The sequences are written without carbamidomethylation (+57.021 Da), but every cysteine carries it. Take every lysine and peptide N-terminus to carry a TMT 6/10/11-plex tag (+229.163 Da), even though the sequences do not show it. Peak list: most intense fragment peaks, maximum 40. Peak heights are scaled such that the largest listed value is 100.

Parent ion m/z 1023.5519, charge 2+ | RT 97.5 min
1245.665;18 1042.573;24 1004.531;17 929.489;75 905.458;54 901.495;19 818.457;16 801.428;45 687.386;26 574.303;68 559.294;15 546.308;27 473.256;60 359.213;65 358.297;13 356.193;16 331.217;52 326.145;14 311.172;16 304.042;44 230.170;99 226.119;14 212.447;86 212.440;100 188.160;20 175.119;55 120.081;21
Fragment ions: imm. F = 120.081; y1 = 175.119; intact tag = 230.170; a1 = 331.217; internal LNQ = 356.193; b1 = 359.213; b2 = 473.256; a3 = 546.308; y6 = 559.294; b3 = 574.303; b4 = 687.386; b5 = 801.428; a6 = 901.495; y10 = 905.458; b6 = 929.489; y11 = 1004.531; b7 = 1042.573; y13 = 1245.665
Best match: ENTLNQLVGAAFGAAGQR, 0.99
Modifications: only the fixed ones
Intensity explained: 70%
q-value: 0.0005
Organism: Mus musculus
Measured neutral mass: 2045.089 Da

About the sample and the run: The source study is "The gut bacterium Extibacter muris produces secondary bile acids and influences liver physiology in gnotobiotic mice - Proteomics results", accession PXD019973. The analysed material came from Mus musculus. Experimental condition: material: liver. The protease used was trypsin. The instrument used was Q Exactive HF.